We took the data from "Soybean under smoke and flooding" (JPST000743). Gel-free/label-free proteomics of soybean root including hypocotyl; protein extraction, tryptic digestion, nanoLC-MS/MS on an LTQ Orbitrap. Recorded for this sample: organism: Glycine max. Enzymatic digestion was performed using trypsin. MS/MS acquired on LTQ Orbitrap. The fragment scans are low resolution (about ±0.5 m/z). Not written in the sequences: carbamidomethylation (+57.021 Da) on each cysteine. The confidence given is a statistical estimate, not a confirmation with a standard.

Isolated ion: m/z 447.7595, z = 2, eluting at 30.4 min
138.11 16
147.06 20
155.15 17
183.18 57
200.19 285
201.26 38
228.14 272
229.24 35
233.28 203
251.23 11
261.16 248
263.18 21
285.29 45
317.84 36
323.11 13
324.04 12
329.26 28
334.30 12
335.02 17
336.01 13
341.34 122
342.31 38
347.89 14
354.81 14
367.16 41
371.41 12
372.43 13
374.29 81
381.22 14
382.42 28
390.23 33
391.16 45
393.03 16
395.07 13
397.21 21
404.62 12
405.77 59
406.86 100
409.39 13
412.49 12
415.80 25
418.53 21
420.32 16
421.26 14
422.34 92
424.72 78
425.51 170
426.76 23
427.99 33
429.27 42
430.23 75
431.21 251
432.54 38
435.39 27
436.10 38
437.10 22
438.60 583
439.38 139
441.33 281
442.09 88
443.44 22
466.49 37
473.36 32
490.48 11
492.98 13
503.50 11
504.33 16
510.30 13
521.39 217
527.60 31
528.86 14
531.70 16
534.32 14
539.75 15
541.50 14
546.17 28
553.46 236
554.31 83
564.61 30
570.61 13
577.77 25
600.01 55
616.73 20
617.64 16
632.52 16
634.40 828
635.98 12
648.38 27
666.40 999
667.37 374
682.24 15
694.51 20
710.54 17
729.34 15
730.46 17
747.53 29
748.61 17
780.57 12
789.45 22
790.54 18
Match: FLLVM[Oxidation]QK
Probability: 60%
Identified fragments: 233.28: a(2), 261.16: b(2), 374.29: b(3), 422.34: y(3), 438.60: p-H2O++, 473.36: b(4), 521.39: y(4), 634.40: y(5), 747.53: y(6), 748.61: y(6) isotope